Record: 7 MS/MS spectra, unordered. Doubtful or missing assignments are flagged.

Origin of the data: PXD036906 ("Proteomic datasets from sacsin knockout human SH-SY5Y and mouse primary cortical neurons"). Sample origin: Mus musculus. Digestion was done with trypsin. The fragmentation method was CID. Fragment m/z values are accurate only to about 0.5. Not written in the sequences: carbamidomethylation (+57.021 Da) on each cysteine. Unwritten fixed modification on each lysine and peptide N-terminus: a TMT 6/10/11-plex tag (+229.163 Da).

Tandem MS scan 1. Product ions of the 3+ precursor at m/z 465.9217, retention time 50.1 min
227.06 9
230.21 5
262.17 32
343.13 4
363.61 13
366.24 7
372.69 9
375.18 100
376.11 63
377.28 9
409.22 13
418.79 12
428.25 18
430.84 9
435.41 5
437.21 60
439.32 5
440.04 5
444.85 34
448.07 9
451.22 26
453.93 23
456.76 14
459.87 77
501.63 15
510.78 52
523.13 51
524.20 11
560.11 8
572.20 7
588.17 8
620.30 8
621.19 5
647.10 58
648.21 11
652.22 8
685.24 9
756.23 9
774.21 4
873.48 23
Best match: NTDSPEFK
Match confidence: high, 99%
Alternative assignments: none
Assignments: y2++ (262.17), b5-H2O++ (363.61), y4-H2O++ (366.24), b5++ (372.69), y4++ (375.18), y1 (376.11), y1 13C (377.28), y5++ (418.79), b6-H2O++ (428.25), b6++ (437.21), prec-H2O+++ (459.87), b7-H2O++ (501.63), b7++ (510.78), y2 (523.13), y2 13C (524.20), b3 (560.11), b4 (647.10), b4 13C (648.21), y3 (652.22)

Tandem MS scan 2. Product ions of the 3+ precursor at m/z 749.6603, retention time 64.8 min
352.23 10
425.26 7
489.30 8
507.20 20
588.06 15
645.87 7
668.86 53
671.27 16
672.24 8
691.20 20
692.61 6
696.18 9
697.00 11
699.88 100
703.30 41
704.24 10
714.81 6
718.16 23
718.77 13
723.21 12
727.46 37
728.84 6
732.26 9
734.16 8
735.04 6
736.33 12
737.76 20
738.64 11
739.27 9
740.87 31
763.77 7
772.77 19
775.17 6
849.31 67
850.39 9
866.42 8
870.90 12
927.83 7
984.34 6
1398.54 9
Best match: GSDSCLPCDCYPVGSTSR
Match confidence: fairly high, 90%
Alternative assignments: none
Assignments: y7++ (352.23), b3 (489.30), y5 (507.20), y12++ (699.88), y7 (703.30), y7 13C (704.24), b5 (736.33), b11-H2O++ (763.77), b11++ (772.77), b6 (849.31), b6 13C (850.39), y8 (866.42), b13++ or y15-H2O++ (870.90), b16-H2O++ (984.34), y12 (1398.54)

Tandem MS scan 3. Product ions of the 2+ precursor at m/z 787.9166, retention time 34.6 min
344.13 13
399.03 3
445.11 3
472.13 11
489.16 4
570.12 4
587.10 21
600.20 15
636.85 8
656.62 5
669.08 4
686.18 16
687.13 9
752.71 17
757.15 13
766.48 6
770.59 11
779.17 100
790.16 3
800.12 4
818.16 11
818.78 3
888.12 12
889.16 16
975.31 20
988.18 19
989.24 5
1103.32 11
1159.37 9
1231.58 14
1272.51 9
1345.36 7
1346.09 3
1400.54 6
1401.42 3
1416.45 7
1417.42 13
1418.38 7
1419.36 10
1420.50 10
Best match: NQQSMAVGNLGAR
Match confidence: high, 99%
Alternative assignments: none
Assignments: b1 (344.13), y4-NH3 (399.03), b2 (472.13), y6-NH3 (570.12), y6 (587.10), b3 (600.20), y7 (686.18), y8 (757.15), prec-H2O++ (779.17), a5 (790.16), b5-H2O (800.12), b5 (818.16), y9 (888.12), b6 (889.16), y10 (975.31), b7 (988.18), b7 13C (989.24), y11 (1103.32), b9 (1159.37), y12 (1231.58), b10 (1272.51), b12 (1400.54), b12 13C (1401.42)

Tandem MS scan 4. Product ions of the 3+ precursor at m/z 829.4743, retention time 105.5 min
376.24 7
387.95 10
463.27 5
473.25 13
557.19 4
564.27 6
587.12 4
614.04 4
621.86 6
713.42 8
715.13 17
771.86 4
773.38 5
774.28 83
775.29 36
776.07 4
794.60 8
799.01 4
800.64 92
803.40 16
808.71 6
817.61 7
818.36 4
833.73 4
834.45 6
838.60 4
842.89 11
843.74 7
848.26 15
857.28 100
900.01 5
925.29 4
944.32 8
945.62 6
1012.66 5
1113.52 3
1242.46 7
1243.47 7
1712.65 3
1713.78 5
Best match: LIEGMQVLEWNGIPLTSK
Match confidence: fairly high, 90%
Alternative assignments: none
Assignments: y1 (376.24), y5++ (387.95), y2 (463.27), y7++ (473.25), y3 (564.27), b9++ (621.86), b10++ (715.13), b11++ (771.86), b5 (773.38), y5 (774.28), y5 13C (775.29), b12++ (800.64), y13++ or b13++ (857.28), b16++ (1012.66), b8 (1113.52), y13 (1713.78)

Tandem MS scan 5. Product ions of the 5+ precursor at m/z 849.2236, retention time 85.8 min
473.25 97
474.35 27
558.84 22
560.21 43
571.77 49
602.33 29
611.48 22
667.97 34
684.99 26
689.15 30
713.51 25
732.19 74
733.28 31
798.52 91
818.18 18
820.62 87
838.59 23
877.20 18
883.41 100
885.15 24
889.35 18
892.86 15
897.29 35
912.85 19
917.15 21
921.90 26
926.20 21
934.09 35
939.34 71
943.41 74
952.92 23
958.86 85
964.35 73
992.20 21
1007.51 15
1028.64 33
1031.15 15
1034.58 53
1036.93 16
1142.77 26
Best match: YEPIPFSASMNESTPTGITDHIAQGPEPNLEESPK
Match confidence: fairly high, 90%
Alternative assignments: none
Assignments: y2 (473.25), y2 13C (474.35), y3 (560.21), y8++ (571.77), y10++ (684.99), y4 (689.15), y11++ (713.51), b4 (732.19), b4 13C (733.28), y5 (818.18), y21+++ (820.62), y24+++ (926.20), y25+++ (964.35), y27+++ or y17-H2O++ (1036.93)

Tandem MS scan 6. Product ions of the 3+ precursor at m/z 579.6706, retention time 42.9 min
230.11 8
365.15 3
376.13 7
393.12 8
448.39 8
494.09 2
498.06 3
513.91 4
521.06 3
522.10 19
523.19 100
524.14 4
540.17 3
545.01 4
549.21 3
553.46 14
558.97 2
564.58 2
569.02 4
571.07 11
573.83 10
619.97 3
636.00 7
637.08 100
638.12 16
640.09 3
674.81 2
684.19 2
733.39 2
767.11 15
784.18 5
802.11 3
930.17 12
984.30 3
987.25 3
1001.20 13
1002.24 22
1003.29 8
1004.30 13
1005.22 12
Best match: LAAAQATGLAAAHSVR
Match confidence: fairly high, 90%
Alternative assignments: none
Assignments: b8-H2O++ (448.39), b9++ (513.91), prec-H2O+++ (573.83)

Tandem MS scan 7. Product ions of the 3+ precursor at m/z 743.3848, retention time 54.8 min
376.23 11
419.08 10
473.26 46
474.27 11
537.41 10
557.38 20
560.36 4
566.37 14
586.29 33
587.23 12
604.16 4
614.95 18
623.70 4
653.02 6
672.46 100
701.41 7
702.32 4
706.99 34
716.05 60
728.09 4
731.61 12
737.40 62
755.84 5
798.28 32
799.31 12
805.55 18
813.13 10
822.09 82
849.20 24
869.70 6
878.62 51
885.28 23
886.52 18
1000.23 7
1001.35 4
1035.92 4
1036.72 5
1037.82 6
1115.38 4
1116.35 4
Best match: LSRDPSIISGMSS(+79.97)DPK
Match confidence: low, 55%
Alternative assignments: LSRDPSIISGMS(+79.97)SDPK (low, 40%)
Assignments (first sequence): y1 (376.23), y2 (473.26), y2 13C (474.27), b3 (586.29), b3 13C (587.23), y10++ (672.46), b4 (701.41), y11++ (716.05), b5 (798.28), b5 13C (799.31), y13++ (822.09), b14++ (878.62), b6 (885.28)